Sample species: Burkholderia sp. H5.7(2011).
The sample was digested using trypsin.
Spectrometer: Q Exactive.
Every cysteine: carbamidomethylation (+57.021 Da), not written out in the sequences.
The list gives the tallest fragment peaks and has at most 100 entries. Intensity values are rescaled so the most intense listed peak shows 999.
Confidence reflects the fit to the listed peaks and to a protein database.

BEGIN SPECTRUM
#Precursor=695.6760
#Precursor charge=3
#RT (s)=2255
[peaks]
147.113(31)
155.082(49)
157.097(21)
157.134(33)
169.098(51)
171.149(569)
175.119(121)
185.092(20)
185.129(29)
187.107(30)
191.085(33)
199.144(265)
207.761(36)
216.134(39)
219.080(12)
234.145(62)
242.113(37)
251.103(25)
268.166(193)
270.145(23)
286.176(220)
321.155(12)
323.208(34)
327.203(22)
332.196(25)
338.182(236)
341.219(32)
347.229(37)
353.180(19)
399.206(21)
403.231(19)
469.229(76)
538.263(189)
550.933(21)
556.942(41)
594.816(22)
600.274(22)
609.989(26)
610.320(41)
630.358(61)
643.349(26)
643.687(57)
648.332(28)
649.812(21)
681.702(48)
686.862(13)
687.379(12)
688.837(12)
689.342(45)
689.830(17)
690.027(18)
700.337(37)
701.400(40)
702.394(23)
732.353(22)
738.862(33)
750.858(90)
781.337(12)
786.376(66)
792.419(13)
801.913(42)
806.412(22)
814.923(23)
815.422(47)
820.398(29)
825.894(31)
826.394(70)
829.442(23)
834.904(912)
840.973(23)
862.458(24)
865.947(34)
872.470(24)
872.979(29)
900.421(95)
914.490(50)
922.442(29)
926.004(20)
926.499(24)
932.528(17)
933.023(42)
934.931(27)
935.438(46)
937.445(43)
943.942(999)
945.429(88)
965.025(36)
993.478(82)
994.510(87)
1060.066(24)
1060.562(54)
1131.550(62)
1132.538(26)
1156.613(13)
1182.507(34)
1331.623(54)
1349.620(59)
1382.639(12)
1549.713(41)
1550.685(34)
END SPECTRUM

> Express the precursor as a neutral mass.
Using (m/z − 1.00728) × 3, the mass is 2084.006 Da.

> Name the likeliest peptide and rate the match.
VVSMPATTVFDRQDAEYR
Est. probability: 0.99

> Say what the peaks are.
175.119 y(1), 338.182 y(2), 538.263 y(4), 937.445 y(7), 469.229 y(7)²⁺, 600.274 y(9)²⁺, 649.812 y(10)²⁺, 700.337 y(11)²⁺, 750.858 y(12)²⁺, 786.376 y(13)²⁺, 834.904 y(14)²⁺, 900.421 y(15)²⁺, 943.942 y(16)²⁺, 993.478 y(17)²⁺, 199.144 b(2), 286.176 b(3), 321.155 y(2)-NH3, 1182.507 y(9)-NH3, 1382.639 y(11)-NH3, 825.894 y(14)-H2O²⁺, 826.394 y(14)-NH3²⁺, 934.931 y(16)-H2O²⁺, 268.166 b(3)-H2O, 399.206 b(4)-H2O, 171.149 a(2), 169.098 internal-PA, 187.107 internal-VS, 191.085 internal-SM-CO, 219.080 internal-SM, 270.145 internal-PAT, 935.438 y(16)-H2O²⁺+i

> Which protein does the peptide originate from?
Transketolase (WK57_03070, A0AA40UY86, Burkholderia ubonensis), residues 607 to 624 (not unique: other genes encoding it, 7).

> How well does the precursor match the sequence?
The theoretical m/z is 695.6738, which gives an error of +3.1 ppm.